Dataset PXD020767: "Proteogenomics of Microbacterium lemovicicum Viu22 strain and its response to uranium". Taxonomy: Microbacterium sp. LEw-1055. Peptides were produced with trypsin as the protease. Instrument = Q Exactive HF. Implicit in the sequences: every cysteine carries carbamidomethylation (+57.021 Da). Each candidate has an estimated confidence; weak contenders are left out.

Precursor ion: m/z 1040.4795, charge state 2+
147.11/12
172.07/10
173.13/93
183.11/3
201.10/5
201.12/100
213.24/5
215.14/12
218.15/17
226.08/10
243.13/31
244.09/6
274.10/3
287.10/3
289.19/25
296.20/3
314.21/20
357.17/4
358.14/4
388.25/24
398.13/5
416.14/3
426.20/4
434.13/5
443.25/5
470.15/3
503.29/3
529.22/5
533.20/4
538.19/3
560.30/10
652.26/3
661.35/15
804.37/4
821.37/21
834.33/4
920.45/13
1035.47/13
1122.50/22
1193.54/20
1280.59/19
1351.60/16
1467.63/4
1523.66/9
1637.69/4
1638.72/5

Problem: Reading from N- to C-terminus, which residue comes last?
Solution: Lysine, symbol K.

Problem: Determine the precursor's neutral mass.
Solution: Result 2078.944 Da; calc: (m/z − 1.00728) × 2.

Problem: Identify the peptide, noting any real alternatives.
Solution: TVIENGDASASDVCTGDVAAK (confidence 99%)

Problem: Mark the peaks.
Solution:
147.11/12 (y1)
172.07/10 (int NG)
173.13/93 (a2)
183.11/3 (b2-H2O)
201.10/5 (unknown)
201.12/100 (b2)
213.24/5 (unknown)
215.14/12 (int IE-CO)
218.15/17 (y2)
226.08/10 (int EN-H2O)
243.13/31 (int IE)
244.09/6 (int EN)
274.10/3 (int DAS)
287.10/3 (int NGD)
289.19/25 (y3)
296.20/3 (b3-H2O)
314.21/20 (b3)
357.17/4 (int IEN)
358.14/4 (int NGDA)
388.25/24 (y4)
398.13/5 (unknown)
416.14/3 (int ENGD)
426.20/4 (unknown)
434.13/5 (int CTGD)
443.25/5 (b4)
470.15/3 (unknown)
503.29/3 (y5)
529.22/5 (unknown)
533.20/4 (unknown)
538.19/3 (unknown)
560.30/10 (y6)
652.26/3 (unknown)
661.35/15 (y7)
804.37/4 (y8-NH3)
821.37/21 (y8)
834.33/4 (unknown)
920.45/13 (y9)
1035.47/13 (y10)
1122.50/22 (y11)
1193.54/20 (y12)
1280.59/19 (y13)
1351.60/16 (y14)
1467.63/4 (unknown)
1523.66/9 (y16)
1637.69/4 (y17)
1638.72/5 (unknown)

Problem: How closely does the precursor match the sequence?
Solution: The theoretical m/z is 1040.4786, which gives an error of +0.9 ppm.